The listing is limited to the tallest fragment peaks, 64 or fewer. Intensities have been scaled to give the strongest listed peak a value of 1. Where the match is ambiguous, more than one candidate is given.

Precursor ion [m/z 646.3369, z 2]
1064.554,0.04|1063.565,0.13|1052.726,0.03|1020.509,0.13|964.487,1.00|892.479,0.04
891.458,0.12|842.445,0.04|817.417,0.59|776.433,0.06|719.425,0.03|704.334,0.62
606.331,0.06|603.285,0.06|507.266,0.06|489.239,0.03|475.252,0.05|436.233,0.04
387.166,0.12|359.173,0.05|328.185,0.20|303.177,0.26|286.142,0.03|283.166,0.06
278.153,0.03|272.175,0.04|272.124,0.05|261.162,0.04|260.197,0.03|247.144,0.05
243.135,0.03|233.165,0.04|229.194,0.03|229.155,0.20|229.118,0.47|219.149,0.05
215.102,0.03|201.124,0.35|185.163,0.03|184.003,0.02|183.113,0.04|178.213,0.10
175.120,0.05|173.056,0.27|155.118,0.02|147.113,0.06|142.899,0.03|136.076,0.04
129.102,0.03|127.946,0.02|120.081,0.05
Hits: {"DLVFITNADQR": 0.99}
Modified residues: none; Molecular formula: C56H90N16O19; Intensity explained: 67%
Peak assignments: {"964.49": "y8", "704.33": "y6", "817.42": "y7", "229.12": "b2", "201.12": "a2", "303.18": "y2", "328.19": "b3", "1063.57": "y9", "603.29": "y5", "175.12": "y1", "475.25": "b4", "120.08": "immonium F", "247.14": "int. VF", "219.15": "int. VF-CO", "233.17": "int. FI-CO", "261.16": "int. FI", "489.24": "y4"}

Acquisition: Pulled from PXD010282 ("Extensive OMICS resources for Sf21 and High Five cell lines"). Species listed for the study: Spodoptera frugiperda and Trichoplusia ni. Experimental condition: strain: High Five; material: cells; extract: tryptic peptides, high pH reversed-phase prefractionated; method: MaxQuant Andromeda peak list, HCD FTMS. Digestion protease: trypsin. Peaks come from MaxQuant's processed lists, in which most multiply charged fragments are given as 1+.